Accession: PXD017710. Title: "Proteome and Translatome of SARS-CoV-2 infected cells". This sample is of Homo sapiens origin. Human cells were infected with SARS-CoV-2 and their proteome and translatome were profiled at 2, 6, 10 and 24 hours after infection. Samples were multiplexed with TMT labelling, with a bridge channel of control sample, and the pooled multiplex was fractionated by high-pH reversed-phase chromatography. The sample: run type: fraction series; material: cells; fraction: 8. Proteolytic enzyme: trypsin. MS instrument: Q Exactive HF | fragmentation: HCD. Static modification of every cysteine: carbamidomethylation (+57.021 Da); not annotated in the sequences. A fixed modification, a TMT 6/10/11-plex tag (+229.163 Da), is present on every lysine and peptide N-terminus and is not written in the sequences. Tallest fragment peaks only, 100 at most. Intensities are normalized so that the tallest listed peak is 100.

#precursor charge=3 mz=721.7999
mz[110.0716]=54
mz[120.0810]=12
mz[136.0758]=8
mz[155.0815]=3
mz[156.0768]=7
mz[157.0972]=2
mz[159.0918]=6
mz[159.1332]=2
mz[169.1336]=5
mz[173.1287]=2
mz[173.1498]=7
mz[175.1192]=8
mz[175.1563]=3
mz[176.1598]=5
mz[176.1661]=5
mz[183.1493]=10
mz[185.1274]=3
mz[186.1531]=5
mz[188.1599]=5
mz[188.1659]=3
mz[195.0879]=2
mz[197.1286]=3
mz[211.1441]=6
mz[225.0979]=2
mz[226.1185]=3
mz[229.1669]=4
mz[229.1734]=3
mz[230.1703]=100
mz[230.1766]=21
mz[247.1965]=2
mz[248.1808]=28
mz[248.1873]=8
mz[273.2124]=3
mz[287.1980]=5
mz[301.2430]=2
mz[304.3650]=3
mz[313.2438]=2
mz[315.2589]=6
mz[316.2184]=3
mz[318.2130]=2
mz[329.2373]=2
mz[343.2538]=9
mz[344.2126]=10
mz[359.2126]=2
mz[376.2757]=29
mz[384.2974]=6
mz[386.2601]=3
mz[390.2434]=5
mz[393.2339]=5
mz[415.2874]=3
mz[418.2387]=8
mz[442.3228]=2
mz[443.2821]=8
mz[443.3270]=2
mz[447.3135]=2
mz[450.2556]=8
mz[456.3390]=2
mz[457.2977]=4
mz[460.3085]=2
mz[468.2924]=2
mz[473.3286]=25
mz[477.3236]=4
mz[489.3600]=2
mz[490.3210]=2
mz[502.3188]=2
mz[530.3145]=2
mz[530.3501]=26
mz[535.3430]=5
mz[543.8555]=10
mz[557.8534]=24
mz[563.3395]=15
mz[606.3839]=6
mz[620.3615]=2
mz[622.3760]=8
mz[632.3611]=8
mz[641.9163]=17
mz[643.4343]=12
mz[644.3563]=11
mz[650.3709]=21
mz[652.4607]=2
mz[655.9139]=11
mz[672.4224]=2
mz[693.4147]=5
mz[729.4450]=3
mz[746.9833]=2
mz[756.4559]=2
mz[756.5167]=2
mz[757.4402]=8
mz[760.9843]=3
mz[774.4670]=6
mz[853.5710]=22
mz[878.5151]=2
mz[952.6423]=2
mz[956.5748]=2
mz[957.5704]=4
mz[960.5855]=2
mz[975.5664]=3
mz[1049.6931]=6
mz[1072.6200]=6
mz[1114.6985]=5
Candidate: NVSNLKPVPLIGPK [almost certain]
Theoretical neutral mass: 2162.3759 Da
Explained intensity: 42%
Cleavages seen: 13 of 13
Protein: Saccharopine dehydrogenase-like oxidoreductase (SCCPDH, Q8NBX0)
Protein positions: 215-228
Fragment annotation: cleaved tag 230.17 | a1 316.22 | b1 344.21 | y1 376.28 | a2 415.29 | b2 443.28 | y2 473.33 | a3 502.32 | b3 530.31 | y3 530.35 | b6(2+) 557.85 | b7(2+) 606.38 | y4 643.43 | b4 644.36 | b8(2+) 655.91 | internal-SNLK 672.42 | a5 729.45 | y5 756.52 | b5 757.44 | b10(2+) 760.98 | y6 853.57 | y7 952.64 | y8 1049.69 | b6 1114.70